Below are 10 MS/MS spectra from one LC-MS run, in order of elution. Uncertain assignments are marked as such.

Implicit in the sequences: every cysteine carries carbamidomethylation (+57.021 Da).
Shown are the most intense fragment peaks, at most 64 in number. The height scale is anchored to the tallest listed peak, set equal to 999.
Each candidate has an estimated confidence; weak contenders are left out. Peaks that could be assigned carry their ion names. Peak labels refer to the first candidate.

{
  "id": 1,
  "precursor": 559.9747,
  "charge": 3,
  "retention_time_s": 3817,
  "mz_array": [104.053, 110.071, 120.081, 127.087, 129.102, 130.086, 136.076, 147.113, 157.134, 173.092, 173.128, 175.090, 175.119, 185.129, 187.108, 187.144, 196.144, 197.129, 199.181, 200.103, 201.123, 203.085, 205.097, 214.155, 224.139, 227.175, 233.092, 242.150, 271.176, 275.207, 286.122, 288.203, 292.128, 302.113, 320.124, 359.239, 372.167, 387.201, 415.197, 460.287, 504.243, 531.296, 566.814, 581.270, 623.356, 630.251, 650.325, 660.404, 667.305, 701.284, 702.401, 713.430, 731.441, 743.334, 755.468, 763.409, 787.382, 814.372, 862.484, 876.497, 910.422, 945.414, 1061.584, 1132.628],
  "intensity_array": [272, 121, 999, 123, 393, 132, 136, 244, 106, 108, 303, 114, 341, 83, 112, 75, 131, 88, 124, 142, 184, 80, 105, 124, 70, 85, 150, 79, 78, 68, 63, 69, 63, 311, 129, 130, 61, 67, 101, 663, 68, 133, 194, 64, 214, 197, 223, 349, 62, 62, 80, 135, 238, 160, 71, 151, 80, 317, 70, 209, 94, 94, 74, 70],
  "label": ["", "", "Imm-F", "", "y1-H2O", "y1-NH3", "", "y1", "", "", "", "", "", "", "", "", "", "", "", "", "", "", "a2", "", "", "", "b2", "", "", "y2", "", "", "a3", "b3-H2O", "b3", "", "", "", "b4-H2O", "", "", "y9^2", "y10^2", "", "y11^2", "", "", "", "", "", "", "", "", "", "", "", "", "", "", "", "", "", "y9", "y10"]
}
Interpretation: (+27.99)-GFSLLATEDKEALKK
Confidence: 0.65
Other candidates: GFS(+27.99)LLATEDKEALKK, 0.15

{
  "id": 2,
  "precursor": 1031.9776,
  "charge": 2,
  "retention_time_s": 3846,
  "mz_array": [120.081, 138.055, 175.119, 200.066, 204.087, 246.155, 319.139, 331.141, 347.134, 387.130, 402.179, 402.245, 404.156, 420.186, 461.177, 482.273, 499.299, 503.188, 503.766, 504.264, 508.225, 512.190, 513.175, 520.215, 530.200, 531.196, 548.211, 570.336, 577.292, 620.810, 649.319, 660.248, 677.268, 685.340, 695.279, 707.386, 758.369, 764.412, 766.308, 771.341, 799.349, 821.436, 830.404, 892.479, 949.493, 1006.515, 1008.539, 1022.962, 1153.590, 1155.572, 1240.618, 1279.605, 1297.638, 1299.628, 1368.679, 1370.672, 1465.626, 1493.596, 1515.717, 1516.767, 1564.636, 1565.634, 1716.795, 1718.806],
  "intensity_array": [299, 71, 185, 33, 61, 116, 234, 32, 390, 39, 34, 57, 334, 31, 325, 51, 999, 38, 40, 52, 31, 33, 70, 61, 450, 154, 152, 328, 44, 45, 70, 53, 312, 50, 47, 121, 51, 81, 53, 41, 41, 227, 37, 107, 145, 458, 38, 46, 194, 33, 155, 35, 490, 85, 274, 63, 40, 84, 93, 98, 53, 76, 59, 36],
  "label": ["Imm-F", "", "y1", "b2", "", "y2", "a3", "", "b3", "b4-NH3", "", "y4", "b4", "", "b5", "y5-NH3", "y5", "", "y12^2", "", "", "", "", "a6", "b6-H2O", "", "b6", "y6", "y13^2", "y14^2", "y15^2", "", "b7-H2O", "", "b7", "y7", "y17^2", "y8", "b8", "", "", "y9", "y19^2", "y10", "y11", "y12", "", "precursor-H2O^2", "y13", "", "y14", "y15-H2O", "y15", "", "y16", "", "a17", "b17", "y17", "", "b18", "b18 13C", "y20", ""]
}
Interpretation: (+27.99)-GNFGGSFAGSFGGAGGHAPGVAR
Confidence: 0.90
Other candidates: nothing close
Modifications: formylation on the N-terminus | Calculated monoisotopic mass: 2061.9405 Da | Protein: Heterogeneous nuclear ribonucleoprotein M (HNRNPM, P52272)

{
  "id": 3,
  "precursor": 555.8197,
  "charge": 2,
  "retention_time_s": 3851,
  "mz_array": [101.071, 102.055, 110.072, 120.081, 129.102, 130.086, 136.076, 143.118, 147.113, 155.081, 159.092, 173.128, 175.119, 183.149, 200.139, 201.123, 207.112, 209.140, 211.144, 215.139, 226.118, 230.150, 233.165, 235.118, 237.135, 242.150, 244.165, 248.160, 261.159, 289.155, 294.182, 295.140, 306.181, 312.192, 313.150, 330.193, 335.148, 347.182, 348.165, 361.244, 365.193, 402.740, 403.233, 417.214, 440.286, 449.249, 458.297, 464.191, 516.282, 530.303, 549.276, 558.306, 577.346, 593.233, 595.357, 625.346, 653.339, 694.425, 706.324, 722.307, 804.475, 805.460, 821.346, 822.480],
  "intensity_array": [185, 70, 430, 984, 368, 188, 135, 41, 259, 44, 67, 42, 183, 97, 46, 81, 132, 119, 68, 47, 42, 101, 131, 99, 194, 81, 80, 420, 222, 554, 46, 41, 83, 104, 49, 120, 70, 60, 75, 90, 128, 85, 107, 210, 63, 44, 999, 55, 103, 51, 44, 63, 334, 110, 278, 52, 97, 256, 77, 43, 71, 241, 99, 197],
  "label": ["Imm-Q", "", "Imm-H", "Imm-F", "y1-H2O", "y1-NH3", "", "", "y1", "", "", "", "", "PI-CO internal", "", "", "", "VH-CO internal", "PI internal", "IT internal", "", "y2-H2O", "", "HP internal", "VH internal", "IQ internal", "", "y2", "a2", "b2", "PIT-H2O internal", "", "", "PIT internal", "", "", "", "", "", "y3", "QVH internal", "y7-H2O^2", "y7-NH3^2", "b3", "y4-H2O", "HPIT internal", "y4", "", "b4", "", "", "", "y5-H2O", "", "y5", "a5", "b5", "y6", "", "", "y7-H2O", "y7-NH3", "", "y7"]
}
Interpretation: (+27.99)-FIQVHPITK
Confidence: 0.85
Other candidates: nothing close
Modifications: formylation on the N-terminus | Calculated monoisotopic mass: 1109.6233 Da | Protein: RNA-binding protein 12 (RBM12, Q9NTZ6)

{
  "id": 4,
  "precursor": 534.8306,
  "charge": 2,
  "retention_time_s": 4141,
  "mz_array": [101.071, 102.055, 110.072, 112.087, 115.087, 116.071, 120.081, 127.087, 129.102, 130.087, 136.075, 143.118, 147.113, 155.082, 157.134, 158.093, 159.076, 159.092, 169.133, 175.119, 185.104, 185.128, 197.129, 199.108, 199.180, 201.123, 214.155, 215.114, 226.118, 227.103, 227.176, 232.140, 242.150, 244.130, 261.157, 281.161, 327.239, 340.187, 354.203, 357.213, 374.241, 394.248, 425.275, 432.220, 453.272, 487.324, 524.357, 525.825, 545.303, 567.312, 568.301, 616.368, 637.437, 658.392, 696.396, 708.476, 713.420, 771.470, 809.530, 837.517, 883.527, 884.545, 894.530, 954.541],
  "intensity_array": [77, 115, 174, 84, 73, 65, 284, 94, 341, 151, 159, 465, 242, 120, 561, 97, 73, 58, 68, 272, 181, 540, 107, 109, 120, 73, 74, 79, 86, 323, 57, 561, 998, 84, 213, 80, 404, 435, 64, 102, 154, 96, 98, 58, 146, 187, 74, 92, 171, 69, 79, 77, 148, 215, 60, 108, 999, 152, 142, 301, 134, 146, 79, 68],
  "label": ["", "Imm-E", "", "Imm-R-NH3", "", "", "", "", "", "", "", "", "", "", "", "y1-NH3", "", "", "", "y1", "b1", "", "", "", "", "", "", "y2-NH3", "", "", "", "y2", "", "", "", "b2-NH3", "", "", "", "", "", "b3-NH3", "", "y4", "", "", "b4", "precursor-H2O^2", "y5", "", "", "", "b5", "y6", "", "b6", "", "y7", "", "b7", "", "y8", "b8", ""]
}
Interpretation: (+27.99)-RIILLAEGR
Confidence: 0.85
Other candidates: nothing close
Modifications: formylation on the N-terminus | Calculated monoisotopic mass: 1067.6451 Da | Protein: Adenosylhomocysteinase (AHCY, P23526)

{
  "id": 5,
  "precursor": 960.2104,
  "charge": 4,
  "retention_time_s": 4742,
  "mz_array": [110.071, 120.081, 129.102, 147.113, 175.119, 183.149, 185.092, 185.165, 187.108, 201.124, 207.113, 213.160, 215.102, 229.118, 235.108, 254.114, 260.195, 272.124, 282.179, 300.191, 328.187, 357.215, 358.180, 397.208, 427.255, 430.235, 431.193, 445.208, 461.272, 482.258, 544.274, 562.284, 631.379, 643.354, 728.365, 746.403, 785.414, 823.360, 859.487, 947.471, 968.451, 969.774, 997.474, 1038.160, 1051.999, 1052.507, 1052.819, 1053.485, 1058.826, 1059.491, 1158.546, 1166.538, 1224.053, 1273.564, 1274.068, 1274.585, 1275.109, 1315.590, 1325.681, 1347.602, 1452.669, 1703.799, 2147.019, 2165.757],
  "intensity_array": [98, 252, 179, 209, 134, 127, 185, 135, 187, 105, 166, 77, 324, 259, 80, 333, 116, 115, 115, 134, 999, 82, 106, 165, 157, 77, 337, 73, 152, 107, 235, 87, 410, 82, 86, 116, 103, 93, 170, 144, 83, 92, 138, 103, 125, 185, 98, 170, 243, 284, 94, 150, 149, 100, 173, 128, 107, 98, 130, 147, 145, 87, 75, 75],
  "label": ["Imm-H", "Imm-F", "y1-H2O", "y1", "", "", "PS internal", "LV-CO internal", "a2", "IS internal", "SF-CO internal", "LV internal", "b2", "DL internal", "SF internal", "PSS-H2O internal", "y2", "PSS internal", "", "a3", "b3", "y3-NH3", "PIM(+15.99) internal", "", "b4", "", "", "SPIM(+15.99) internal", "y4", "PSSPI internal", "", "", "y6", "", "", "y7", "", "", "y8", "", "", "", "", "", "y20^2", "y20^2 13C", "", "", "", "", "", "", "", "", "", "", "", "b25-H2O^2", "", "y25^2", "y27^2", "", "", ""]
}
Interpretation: VDLVSFPSSPIM(+15.99)VDN(+0.98)DSSGTSDKDHSEILDGISNIK picked at isotope +2
Confidence: 0.60
Other candidates: VDLVSFPSSPIM(+15.99)VDNDSSGTSDKDHSEILDGISNIK picked at isotope +3, 0.30
Protein: Trimethylguanosine synthase (TGS1, Q96RS0)

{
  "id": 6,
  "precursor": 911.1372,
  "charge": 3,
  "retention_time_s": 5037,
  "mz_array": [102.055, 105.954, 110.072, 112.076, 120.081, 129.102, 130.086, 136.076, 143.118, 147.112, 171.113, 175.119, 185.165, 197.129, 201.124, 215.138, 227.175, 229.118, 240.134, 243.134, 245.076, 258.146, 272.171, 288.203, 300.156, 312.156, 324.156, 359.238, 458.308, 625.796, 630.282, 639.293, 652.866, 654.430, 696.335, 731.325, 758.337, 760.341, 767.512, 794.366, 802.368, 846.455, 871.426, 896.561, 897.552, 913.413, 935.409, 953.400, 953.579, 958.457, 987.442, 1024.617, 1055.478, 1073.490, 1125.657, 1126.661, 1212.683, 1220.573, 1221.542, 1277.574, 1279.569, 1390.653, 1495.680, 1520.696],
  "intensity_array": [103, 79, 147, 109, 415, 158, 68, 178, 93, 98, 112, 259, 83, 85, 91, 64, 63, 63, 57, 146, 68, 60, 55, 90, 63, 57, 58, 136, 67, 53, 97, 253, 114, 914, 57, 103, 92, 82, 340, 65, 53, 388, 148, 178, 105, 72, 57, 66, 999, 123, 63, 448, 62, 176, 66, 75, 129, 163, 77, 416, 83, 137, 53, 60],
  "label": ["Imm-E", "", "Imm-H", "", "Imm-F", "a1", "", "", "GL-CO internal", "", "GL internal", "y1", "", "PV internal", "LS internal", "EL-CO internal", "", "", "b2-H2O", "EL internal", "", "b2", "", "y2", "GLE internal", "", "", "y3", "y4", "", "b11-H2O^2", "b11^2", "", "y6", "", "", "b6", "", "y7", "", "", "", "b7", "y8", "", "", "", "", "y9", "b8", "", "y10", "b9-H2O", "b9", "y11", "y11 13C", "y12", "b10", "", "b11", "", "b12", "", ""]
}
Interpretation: K(+27.99)TFSHELSDFGLESTAGEIPVVAIR
Confidence: 0.45
Other candidates: KT(+27.99)FSHELSDFGLESTAGEIPVVAIR, 0.25; (+27.99)-KTFSHELSDFGLESTAGEIPVVAIR, 0.15
Protein: Protein disulfide-isomerase A3 (PDIA3, P30101)

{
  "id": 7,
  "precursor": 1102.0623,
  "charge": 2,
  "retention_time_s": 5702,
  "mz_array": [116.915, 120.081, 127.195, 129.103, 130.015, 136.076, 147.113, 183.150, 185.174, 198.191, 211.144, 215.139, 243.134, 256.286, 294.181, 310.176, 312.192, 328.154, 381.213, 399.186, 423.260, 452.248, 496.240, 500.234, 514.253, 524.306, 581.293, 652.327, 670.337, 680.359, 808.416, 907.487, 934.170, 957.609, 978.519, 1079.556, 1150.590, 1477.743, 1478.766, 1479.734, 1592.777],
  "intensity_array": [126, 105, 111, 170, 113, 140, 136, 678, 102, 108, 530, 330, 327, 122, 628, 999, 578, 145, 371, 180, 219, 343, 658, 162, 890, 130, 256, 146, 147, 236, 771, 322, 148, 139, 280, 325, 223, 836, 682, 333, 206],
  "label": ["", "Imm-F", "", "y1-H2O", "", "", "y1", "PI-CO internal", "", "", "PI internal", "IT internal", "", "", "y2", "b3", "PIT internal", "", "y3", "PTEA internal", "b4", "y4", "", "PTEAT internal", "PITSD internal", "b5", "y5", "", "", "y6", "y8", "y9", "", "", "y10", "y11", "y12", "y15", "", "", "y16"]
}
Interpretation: (+27.99)-LAPITSDPTEATAVGAVEASFK
Confidence: 0.90
Other candidates: nothing close
Modifications: formylation on the N-terminus | Calculated monoisotopic mass: 2202.1056 Da | Protein: Pyruvate kinase PKM (PKM, P14618)

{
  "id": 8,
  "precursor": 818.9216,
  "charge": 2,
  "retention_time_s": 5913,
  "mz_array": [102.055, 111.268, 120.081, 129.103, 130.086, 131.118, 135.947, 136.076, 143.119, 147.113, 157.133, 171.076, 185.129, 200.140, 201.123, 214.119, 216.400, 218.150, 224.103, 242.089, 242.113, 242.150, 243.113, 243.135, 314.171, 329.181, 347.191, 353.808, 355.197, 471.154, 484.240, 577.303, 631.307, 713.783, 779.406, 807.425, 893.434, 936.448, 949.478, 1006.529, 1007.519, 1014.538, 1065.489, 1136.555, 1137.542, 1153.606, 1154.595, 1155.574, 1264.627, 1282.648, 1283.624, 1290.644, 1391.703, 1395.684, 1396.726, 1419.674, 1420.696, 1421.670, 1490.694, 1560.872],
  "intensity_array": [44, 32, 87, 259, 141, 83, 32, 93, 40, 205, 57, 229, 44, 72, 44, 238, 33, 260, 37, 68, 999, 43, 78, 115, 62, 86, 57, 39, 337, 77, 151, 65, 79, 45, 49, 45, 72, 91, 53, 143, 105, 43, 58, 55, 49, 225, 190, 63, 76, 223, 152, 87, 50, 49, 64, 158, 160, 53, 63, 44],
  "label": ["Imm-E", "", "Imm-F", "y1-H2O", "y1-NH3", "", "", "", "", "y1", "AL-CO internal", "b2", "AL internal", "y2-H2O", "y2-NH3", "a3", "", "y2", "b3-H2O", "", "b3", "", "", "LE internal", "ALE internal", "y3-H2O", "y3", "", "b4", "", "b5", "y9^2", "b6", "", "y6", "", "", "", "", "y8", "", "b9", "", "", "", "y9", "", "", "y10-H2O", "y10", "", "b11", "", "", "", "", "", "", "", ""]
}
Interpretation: (+27.99)-AAALEFLNRFEEAK
Confidence: 0.90
Other candidates: nothing close
Modifications: formylation on the N-terminus | Calculated monoisotopic mass: 1635.8257 Da | Protein: Stress-induced-phosphoprotein 1 (STIP1, P31948)

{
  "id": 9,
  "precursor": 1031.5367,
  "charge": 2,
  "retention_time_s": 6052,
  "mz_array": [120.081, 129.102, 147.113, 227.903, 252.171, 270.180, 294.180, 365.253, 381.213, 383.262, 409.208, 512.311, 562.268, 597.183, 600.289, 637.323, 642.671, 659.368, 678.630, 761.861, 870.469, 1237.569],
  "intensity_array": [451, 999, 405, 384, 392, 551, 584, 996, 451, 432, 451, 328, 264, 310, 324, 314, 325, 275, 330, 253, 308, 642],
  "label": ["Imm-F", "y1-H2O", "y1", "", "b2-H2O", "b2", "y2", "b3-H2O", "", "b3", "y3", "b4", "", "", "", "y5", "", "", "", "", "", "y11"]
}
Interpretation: (+27.99)-LKLEAELGNMQGLVEDFK
Confidence: 0.35
Other candidates: nothing close

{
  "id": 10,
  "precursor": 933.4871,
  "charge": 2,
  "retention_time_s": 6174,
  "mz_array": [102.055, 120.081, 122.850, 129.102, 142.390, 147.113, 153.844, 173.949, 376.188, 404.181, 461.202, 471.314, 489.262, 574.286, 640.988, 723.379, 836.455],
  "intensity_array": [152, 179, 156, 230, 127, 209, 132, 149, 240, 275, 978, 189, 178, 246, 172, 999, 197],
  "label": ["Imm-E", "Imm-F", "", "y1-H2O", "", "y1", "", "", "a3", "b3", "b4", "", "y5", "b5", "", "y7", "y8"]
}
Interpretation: (+27.99)-FDLGLEDVLIPHVDAGK
Confidence: 0.40
Other candidates: nothing close

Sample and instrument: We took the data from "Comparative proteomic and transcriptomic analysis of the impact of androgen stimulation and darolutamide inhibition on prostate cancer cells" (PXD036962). Taxonomy: Homo sapiens. Sample details: strain: VCaP; material: prostate cancer cell line. Cleavage enzyme: trypsin. Instrument = Q Exactive Plus; fragmentation = HCD.